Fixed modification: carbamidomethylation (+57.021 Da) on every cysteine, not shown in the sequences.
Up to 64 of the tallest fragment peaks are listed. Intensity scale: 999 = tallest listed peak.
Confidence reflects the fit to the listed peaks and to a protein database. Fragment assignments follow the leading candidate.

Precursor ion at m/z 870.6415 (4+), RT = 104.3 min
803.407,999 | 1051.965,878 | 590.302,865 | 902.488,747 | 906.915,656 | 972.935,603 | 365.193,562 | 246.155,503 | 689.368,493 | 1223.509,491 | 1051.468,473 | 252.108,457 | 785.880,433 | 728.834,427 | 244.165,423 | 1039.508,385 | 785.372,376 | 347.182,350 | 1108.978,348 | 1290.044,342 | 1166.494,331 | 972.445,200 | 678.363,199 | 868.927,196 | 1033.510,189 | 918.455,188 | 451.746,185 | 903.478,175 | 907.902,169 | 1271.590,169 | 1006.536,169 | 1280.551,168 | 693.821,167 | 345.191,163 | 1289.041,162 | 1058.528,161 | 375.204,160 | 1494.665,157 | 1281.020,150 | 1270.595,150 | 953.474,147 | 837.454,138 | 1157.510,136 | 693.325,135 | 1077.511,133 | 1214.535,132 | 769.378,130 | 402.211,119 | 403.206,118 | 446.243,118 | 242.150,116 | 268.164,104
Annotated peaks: LAG internal (242.150), y2 (246.155), b2 (252.108), b6^2+ (345.191), b3-H2O (347.182), b3 (365.193), y3 (375.204), b7^2+ (402.211), b8^2+ (451.746), b5 (590.302), y5 (678.363), b6 (689.368), y12^2+ (693.325), y12^2+ M+1 (693.821), y13^2+ (728.834), y14^2+ (785.372), y14^2+ M+1 (785.880), b7 (803.407), b8 (902.488), y16^2+ (906.915), y17^2+ (972.445), b9 (1033.510), y19^2+ (1051.468), y19^2+ M+1 (1051.965), y20^2+ (1108.978), y21-H2O^2+ (1157.510), y21^2+ (1166.494), y22-H2O^2+ (1214.535), y22^2+ (1223.509), y23-NH3^2+ (1280.551), y23^2+ (1289.041)
Candidates:
1. HNLPQVNVMNDDGTMNELAGEFAGMDRFEAR isolated at M+1 (prob. 90%)
Elemental formula: C145H224N44O50S3 | Calculated mass: 3477.5500 Da | Share of listed intensity explained: 73% | Order not fixed by the main ion series: H1-N2, P4-Q5, G13-T14, N16-E17, G20-D26, R27-F28, A30-R31

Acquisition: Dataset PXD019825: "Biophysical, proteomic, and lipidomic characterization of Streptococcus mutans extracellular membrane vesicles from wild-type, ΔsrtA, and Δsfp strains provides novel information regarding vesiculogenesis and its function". The sample was obtained from Streptococcus mutans serotype C. The sample: material: cytoplasmic membrane; medium: Terleckyj defined medium; genotype: srtA deletion. The proteins underwent trypsin digestion. The peptides were measured on Q Exactive HF.